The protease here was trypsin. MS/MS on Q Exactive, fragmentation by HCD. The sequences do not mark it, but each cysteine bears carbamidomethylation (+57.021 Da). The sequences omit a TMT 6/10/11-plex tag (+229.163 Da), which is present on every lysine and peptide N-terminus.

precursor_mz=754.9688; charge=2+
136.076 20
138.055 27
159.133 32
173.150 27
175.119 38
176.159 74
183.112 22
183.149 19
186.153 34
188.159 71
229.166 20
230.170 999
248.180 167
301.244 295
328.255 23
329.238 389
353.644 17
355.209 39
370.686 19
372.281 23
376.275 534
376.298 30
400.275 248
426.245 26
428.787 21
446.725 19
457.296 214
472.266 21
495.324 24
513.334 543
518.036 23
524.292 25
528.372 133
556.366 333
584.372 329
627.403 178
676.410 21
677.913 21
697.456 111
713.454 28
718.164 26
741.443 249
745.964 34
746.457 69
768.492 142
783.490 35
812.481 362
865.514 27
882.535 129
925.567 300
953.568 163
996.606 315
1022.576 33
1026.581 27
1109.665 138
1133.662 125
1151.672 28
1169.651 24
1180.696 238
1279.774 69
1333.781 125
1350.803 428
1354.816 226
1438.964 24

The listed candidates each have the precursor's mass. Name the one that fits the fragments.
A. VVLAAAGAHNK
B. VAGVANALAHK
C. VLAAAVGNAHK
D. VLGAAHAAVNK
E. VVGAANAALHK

The answer is VAGVANALAHK, option B. Matched b and y ions: 4 for A, 19 for B, 8 for C, 4 for D and 14 for E.

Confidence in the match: 99%
Fragment ions:
ion	m/z
whole tag	230.170
a1	301.244
b1	329.238
a2	372.281
y1	376.275
b2	400.275
b3	457.296
y2-H2O	495.324
y2	513.334
a4	528.372
b4	556.366
y3	584.372
b5	627.403
y4	697.456
a6	713.454
b6	741.443
parent-H2O^2	745.964
parent-NH3^2	746.457
y5	768.492
b7	812.481
y6-NH3	865.514
y6	882.535
b8	925.567
y7	953.568
b9	996.606
y9	1109.665
b10	1133.662
y10	1180.696